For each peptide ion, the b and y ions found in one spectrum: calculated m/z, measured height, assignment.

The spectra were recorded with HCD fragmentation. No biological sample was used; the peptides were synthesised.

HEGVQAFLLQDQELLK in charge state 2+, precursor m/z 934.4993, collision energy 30
147.113 = 28 "y1"
260.197 = 32 "y2"
267.109 = 100 "b2"
324.130 = 8 "b3"
373.281 = 21 "y3"
423.199 = 55 "b4"
551.257 = 28 "b5"
622.294 = 38 "b6"
630.382 = 28 "y5"
745.409 = 25 "y6"
748.362 = 48 "b13^2"
769.363 = 37 "b7"
804.904 = 8 "b14^2"
873.468 = 36 "y7"
882.447 = 58 "b8"
986.552 = 42 "y8"
995.531 = 50 "b9"
1099.636 = 33 "y9"
1123.589 = 25 "b10"
1238.616 = 33 "b11"
1246.704 = 50 "y10"
1317.741 = 40 "y11"
1445.800 = 37 "y12"
1495.718 = 19 "b13"
1601.890 = 53 "y14"
1608.802 = 20 "b14"
1730.932 = 18 "y15"

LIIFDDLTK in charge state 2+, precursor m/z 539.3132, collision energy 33
147.113 = 2 "y1"
227.175 = 44 "b2"
248.160 = 9 "y2"
340.259 = 2 "b3"
361.245 = 7 "y3"
426.229 = 4 "y7^2"
476.271 = 13 "y4"
591.298 = 15 "y5"
738.367 = 47 "y6"
851.451 = 100 "y7"
964.535 = 10 "y8"

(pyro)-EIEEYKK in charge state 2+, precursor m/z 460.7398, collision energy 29
147.113 = 57 "y1"
225.123 = 59 "b2"
275.208 = 56 "y2"
284.160 = 2 "y4^2"
348.682 = 37 "y5^2"
354.166 = 59 "b3"
405.224 = 9 "y6^2"
438.271 = 100 "y3"
483.209 = 34 "b4"
567.314 = 72 "y4"
646.272 = 3 "b5"
696.356 = 68 "y5"
774.367 = 3 "b6"

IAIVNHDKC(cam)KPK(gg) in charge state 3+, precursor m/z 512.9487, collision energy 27
185.128 = 19 "b2"
298.213 = 2 "b3"
358.208 = 10 "y2"
445.232 = 1 "y6^2"
486.303 = 1 "y3"
513.761 = 4 "y7^2"
570.783 = 12 "y8^2"
620.317 = 30 "y9^2"
646.334 = 2 "y4"
676.859 = 100 "y10^2"
712.377 = 97 "y11^2"
774.429 = 2 "y5"
889.456 = 2 "y6"
1026.515 = 1 "y7"